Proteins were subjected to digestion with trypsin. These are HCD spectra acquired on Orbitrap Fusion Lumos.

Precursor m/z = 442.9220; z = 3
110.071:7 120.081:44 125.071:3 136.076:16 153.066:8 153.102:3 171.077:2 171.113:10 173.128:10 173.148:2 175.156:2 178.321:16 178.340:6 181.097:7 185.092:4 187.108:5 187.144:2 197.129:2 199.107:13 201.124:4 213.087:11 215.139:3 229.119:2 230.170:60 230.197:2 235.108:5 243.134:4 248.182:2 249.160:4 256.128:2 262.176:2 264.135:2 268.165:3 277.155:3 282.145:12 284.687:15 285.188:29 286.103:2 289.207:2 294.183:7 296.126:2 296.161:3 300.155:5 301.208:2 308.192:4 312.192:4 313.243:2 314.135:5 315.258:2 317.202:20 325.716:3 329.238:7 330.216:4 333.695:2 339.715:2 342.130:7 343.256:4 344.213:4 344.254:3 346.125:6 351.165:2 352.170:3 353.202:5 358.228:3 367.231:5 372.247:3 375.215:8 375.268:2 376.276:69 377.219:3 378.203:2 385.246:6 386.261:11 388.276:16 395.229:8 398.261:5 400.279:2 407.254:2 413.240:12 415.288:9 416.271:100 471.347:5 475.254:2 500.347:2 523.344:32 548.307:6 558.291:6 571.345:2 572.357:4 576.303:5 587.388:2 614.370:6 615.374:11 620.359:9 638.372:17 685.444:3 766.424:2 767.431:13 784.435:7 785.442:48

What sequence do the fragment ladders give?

Precursor neutral mass is 1325.744 Da (m/z 442.9220, charge state 3+).

Here is the y series, read from the C-terminus and starting from water plus a proton (19.018):
y1 376.276: +357.258 = K(+229.16)
y2 523.344: +147.068 = F
y3 638.372: +115.028 = D
Difference between MH+ and the last y ion: 688.38 = an unread stretch

Stepping through the b ions from the N-terminus, beginning from a proton (1.007):
b2 199.107: +198.100 = possibly P + T (order not shown)
b3 300.155: +101.048 = T
b4 413.240: +113.085 = L/I
b5 576.303: +163.063 = Y

Joining the ladders at b 576.303 and y 638.372: 113.08 = L/I

So far the sequence reads <gap 198.100>TLYLDFK[+229.1629], with masses in place of the unread parts. L is written for L/I.

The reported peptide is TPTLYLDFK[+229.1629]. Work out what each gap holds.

Gap 198.100 -> TP (198.100)
Calculated mass 1325.743 Da; observed 1325.744 Da.

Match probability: 99%
Marked peaks: 120.081 is imm F; 136.076 is imm Y; 171.113 is a(2); 181.097 is b(2)-H2O; 199.107 is b(2); 230.170 is whole tag; 262.176 is y(2)²⁺; 282.145 is b(3)-H2O; 294.183 is internal PTL-H2O; 300.155 is b(3); 312.192 is internal PTL; 376.276 is y(1); 378.203 is internal TLY; 385.246 is a(4); 395.229 is b(4)-H2O; 413.240 is b(4); 475.254 is internal PTLY; 523.344 is y(2); 548.307 is a(5); 558.291 is b(5)-H2O; 576.303 is b(5); 620.359 is y(3)-H2O; 638.372 is y(3)